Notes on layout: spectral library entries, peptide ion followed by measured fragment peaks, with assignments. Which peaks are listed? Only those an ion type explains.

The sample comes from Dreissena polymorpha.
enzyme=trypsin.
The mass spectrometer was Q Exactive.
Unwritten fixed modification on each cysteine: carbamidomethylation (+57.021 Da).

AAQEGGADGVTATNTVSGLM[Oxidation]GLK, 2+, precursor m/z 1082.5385
230.1144 6 int(QE-CO)
258.1103 28 int(QE)
271.1403 37 b3
297.1190 19 int(QEG-H2O)
315.1300 9 int(QEG)
317.2179 23 y3
329.1448 8 int(AQE)
400.1812 19 b4
457.2019 17 b5
464.2549 26 y4
497.1953 10 b6-NH3
514.2267 8 b6
568.2438 17 b7-NH3
585.2621 8 b7
634.3640 30 y6
657.3920 34 y7-CH4SO
700.2890 16 b8
721.3938 65 y7
757.3177 8 b9
820.4620 18 y8
856.3764 9 b10
921.5023 22 y9
1035.5460 30 y10
1072.5979 32 y11-CH4SO
1136.5928 39 y11
1207.6368 41 y12
1244.6827 70 y13-CH4SO
1290.6604 8 y13-H2O
1308.6895 100 y13
1343.7565 6 y14-CH4SO
1400.7748 36 y15-CH4SO
1407.7450 8 y14
1464.7723 36 y15
1579.8018 32 y16
1650.8315 18 y17
1707.8505 9 y18
1764.8699 16 y19
Match confidence: highly likely